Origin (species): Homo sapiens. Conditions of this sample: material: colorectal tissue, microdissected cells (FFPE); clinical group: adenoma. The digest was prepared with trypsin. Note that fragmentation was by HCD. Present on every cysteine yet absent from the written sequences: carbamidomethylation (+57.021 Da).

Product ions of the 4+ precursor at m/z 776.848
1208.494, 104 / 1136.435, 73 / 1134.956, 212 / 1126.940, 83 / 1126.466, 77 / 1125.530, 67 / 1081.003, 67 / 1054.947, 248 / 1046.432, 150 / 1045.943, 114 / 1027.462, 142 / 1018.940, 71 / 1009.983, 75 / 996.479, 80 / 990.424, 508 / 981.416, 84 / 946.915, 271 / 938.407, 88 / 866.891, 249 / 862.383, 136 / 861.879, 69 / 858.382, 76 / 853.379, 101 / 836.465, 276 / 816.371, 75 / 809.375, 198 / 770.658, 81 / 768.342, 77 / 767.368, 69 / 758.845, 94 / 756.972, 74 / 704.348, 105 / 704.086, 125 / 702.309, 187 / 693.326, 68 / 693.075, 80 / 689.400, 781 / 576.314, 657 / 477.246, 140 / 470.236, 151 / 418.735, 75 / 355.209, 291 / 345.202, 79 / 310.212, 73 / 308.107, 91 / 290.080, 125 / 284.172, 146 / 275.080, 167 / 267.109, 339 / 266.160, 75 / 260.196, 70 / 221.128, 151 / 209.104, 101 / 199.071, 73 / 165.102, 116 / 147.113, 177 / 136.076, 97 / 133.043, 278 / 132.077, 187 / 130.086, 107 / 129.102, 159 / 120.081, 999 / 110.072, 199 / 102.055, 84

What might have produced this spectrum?
HEPLVLFCESCDTLTCRDCQLN(deam)AHK (0.95)

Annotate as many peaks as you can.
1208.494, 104 y19^2 / 1136.435, 73 unassigned / 1134.956, 212 y18^2 / 1126.940, 83 unassigned / 1126.466, 77 unassigned / 1125.530, 67 b9 / 1081.003, 67 unassigned / 1054.947, 248 y17^2 / 1046.432, 150 y17-17^2 / 1045.943, 114 y17-18^2 / 1027.462, 142 unassigned / 1018.940, 71 unassigned / 1009.983, 75 unassigned / 996.479, 80 unassigned / 990.424, 508 y16^2 / 981.416, 84 y16-18^2 / 946.915, 271 y15^2 / 938.407, 88 unassigned / 866.891, 249 y14^2 / 862.383, 136 unassigned / 861.879, 69 unassigned / 858.382, 76 y14-17^2 / 853.379, 101 unassigned / 836.465, 276 b7 / 816.371, 75 unassigned / 809.375, 198 y13^2 / 770.658, 81 unassigned / 768.342, 77 unassigned / 767.368, 69 unassigned / 758.845, 94 y12^2 / 756.972, 74 y18^3 / 704.348, 105 unassigned / 704.086, 125 unassigned / 702.309, 187 y11^2 / 693.326, 68 unassigned / 693.075, 80 unassigned / 689.400, 781 b6 / 576.314, 657 b5 / 477.246, 140 b4 / 470.236, 151 y4 / 418.735, 75 b7^2 / 355.209, 291 y3 / 345.202, 79 b6^2 / 310.212, 73 internal PLV / 308.107, 91 internal FC / 290.080, 125 internal CE / 284.172, 146 y2 / 275.080, 167 unassigned / 267.109, 339 b2 / 266.160, 75 y2-18 / 260.196, 70 unassigned / 221.128, 151 unassigned / 209.104, 101 internal AH / 199.071, 73 unassigned / 165.102, 116 unassigned / 147.113, 177 y1 / 136.076, 97 unassigned / 133.043, 278 C(cam) immonium / 132.077, 187 unassigned / 130.086, 107 y1-17 / 129.102, 159 y1-18 / 120.081, 999 F immonium / 110.072, 199 H immonium / 102.055, 84 E immonium

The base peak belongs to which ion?
The signal at m/z 120.081 corresponds to F immonium, namely the immonium ion of phenylalanine.